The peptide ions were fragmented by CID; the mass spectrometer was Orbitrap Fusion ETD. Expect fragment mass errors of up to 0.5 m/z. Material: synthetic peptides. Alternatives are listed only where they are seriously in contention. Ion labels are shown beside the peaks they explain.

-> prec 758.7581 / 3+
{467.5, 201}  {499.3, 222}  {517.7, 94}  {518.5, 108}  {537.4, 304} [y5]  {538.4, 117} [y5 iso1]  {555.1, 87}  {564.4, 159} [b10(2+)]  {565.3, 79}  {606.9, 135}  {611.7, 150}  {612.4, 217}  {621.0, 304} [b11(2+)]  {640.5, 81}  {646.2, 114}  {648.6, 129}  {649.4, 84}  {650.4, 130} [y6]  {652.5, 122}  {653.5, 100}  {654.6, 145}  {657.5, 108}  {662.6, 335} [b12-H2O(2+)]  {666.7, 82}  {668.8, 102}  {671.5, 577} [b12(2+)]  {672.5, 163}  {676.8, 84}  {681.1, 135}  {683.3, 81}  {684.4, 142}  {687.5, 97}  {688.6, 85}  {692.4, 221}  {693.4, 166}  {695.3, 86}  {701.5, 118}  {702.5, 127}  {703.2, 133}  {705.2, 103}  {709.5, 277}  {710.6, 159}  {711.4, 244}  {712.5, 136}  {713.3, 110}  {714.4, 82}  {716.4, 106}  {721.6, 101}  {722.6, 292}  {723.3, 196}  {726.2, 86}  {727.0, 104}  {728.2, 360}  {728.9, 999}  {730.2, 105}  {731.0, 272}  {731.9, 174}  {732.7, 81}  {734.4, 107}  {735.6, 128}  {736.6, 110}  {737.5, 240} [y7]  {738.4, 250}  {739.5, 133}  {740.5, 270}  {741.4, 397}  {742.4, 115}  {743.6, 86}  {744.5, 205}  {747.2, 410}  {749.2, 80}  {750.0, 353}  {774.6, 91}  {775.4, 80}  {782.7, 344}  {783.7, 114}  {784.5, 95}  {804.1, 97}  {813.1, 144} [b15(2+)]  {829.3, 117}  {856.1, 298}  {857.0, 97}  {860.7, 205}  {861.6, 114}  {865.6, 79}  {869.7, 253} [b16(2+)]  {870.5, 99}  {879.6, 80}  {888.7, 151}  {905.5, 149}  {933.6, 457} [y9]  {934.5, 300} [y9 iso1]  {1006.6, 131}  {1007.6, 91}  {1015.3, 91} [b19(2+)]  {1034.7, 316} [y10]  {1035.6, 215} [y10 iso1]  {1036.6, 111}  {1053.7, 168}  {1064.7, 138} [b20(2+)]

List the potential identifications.
  SQHLSNVLM(ox)TLTPVSLPPPVK 99%

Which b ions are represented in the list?
b10, b11, b12, b15, b16, b19 and b20.